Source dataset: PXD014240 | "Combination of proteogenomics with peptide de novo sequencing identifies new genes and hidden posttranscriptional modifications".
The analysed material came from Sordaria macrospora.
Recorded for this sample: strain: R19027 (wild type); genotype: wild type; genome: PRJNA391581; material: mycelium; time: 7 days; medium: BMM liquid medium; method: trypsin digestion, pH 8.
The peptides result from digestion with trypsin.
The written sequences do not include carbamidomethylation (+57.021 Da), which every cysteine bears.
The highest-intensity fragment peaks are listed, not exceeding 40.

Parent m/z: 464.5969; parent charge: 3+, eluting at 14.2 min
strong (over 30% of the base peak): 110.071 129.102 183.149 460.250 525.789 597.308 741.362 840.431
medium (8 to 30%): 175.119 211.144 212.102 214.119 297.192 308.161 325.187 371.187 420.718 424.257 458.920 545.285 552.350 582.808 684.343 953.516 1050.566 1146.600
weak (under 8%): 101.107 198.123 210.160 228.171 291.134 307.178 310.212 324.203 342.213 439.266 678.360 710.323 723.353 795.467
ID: KVNPLVGSHGIDR
P(correct): 99%
Other candidates: none
Mass error: +0.6 ppm | Matched intensity: 78% | Cleavages seen: 9 of 12 | From protein: Peroxisomal ATPase PEX1 (SMACR_08047, A0A8S8ZSN9) | Species: Sordaria macrospora | Residues whose order the peaks leave open: K1-V2, G10-D12
Assigned peaks:
- 175.119: y_1
- 460.250: y_4
- 597.308: y_5
- 684.343: y_6
- 741.362: y_7
- 371.187: y_7^2
- 840.431: y_8
- 420.718: y_8^2
- 953.516: y_9
- 1050.566: y_10
- 525.789: y_10^2
- 582.808: y_11^2
- 228.171: b_2
- 342.213: b_3
- 439.266: b_4
- 552.350: b_5
- 795.467: b_8
- 723.353: y_7-18
- 1146.600: y_11-18
- 210.160: b_2-18
- 211.144: b_2-17
- 324.203: b_3-18
- 325.187: b_3-17
- 101.107: a_1
- 458.920: p-17^3
- 212.102: NP internal
- 214.119: VN internal
- 310.212: PLV internal
- 424.257: VNPL internal
- 110.071: imm H